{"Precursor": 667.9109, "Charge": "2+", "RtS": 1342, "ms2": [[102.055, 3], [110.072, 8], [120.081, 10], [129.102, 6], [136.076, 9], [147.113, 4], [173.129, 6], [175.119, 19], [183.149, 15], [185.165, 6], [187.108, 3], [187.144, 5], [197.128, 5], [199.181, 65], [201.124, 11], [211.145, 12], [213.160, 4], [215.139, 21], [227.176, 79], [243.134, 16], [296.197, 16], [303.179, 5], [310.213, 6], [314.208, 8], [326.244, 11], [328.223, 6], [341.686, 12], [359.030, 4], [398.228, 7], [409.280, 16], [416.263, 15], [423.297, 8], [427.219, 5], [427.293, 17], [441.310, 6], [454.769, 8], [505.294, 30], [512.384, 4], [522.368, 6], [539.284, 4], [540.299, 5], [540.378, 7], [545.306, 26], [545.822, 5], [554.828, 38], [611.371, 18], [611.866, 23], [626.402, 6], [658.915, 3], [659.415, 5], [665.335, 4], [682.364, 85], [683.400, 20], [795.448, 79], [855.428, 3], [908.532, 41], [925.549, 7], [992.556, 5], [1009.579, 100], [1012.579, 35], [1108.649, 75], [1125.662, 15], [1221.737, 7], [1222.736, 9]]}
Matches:
#1 ILVTLLHELQR (confidence 50%)
#2 ILVTLIHELQR (confidence 50%)
Observed mass: 1333.807 Da
Ions assigned (best match): 102.055 = imm E | 110.072 = imm H | 173.129 = internal VT-CO | 175.119 = y1 | 185.165 = internal LV-CO | 187.144 = internal TL-CO | 197.128 = internal TL-H2O | 199.181 = a2 | 201.124 = internal VT | 213.160 = internal LV | 215.139 = internal TL | 227.176 = b2 | 243.134 = internal EL | 296.197 = internal LVT-H2O | 303.179 = y2 | 310.213 = internal TLL-H2O | 314.208 = internal LVT | 326.244 = b3 | 328.223 = internal TLL | 341.686 = y5++ | 398.228 = y6++ | 409.280 = b4-H2O | 416.263 = y3 | 427.293 = b4 | 454.769 = y7++ | 505.294 = y8++ | 512.384 = a5 | 522.368 = b5-H2O | 540.378 = b5 | 545.306 = y4 | 545.822 = y9-H2O++ | 554.828 = y9++ | 611.371 = y10++ | 665.335 = y5-NH3 | 682.364 = y5 | 795.448 = y6 | 908.532 = y7 | 992.556 = y8-NH3 | 1009.579 = y8 | 1108.649 = y9 | 1221.737 = y10 | 1222.736 = y10 iso1

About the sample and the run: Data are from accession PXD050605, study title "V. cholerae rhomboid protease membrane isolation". The sample was prepared from Vibrio cholerae O1 biovar El Tor str. N16961. Conditions of this sample: strain: N16961; material: membrane fraction; fraction: gel band 10. The peptides come from proteins digested with trypsin. Instrument used: Orbitrap Fusion Lumos.